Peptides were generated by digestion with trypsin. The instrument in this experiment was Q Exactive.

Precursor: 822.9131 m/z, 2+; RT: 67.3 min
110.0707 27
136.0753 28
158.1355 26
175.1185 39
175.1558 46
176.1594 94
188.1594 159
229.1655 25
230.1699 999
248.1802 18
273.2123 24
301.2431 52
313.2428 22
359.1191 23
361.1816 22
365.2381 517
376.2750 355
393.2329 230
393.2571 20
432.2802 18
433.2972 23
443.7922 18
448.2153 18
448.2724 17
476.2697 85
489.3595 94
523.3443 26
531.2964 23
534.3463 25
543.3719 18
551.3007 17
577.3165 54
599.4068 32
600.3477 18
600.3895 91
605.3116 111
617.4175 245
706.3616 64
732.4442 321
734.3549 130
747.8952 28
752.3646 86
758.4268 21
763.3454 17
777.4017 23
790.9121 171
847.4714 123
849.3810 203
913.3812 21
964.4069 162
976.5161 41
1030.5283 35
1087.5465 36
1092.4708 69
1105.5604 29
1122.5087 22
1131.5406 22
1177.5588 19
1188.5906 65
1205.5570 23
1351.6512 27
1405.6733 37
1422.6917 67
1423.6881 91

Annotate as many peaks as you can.
376.2750 y1, 489.3595 y2, 617.4175 y3, 732.4442 y4, 847.4714 y5, 976.5161 y6, 1105.5604 y7, 393.2329 b1, 913.3812 b5, 599.4068 y3-H2O, 600.3895 y3-NH3, 1087.5465 y7-H2O, 1188.5906 y8-CH4SO, 476.2697 b2-CH4SO, 605.3116 b3-CH4SO, 734.3549 b4-CH4SO, 849.3810 b5-CH4SO, 964.4069 b6-CH4SO, 1092.4708 b7-CH4SO, 1205.5570 b8-CH4SO, 365.2381 a1, 790.9121 p-CH4SO++, 359.1191 N[Deamidated]DQ internal, 136.0753 imm. Y, 230.1699 whole tag

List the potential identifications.
[TMT6plex]-YM[Oxidation]EEN[Deamidated]DQLK[TMT6plex]
Probability correct: 0.99